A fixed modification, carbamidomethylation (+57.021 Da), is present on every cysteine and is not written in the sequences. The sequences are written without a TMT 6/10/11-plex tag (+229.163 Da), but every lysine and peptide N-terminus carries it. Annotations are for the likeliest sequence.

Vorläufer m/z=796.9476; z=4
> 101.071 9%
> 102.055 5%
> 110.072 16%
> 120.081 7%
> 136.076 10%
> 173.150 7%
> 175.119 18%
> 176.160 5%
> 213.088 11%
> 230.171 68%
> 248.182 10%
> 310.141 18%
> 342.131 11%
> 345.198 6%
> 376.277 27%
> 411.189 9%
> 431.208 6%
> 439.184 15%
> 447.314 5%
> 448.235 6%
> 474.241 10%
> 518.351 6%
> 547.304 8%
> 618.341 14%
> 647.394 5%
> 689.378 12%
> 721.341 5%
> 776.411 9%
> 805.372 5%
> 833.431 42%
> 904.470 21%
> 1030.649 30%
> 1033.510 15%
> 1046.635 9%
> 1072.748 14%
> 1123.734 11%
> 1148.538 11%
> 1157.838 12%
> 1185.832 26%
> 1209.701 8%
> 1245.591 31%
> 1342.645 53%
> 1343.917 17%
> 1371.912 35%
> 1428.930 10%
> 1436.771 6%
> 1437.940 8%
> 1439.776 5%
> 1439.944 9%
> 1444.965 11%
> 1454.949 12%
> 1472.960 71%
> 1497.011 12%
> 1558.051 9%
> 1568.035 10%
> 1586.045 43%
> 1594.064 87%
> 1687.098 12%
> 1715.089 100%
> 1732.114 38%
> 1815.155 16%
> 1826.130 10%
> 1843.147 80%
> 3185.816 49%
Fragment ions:
175.119: y1+ +R
448.235: y3+ +CL
547.304: y4+ +V
618.341: y5+ +A
689.378: y6+ +A
776.411: y7+ +S
833.431: y8+ +G
904.470: y9+ +A
1033.510: y10+ +E
1148.538: y11+ +D
1245.591: y12+ +P
1342.645: y13+ +P
1072.748: b3+ +KKQ
1185.832: b4+ +I
1371.912: b5+ +W
1472.960: b6+ +T
1586.045: b7+ +L
1715.089: b8+ +E
1843.147: b9+ +Q
431.208: y3-NH3+
1454.949: b6-H2O+
1568.035: b7-H2O+
1826.130: b9-NH3+
1157.838: a4+
1343.917: a5+
1444.965: a6+
1558.051: a7+
1687.098: a8+
1815.155: a9+
213.088: PD internal
310.141: PPD internal
342.131: PDE internal
439.184: PPDE internal
101.071: immonium Q
102.055: immonium E
230.171: cleaved tag
Interpretation: KKQIWTLEQPPDEAGSAAVCLR
Estimated probability: 99%
Modifications: only the fixed ones
Formula: C133[13C]12H237N34[15N]3O40S
Calculated mass: 3183.7683 Da
Error: -2.2 ppm
Explained intensity: 68%
Cleavages seen: 18 of 21
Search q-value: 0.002
Taxon: Homo sapiens
Measured neutral mass: 3183.761 Da

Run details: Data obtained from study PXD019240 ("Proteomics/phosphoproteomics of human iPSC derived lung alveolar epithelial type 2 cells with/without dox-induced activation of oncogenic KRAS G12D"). Sample from Homo sapiens. The digesting enzyme was trypsin. Analysis was carried out on Q Exactive HF-X. Charge deconvolution was applied to those fragments whose charge was readable.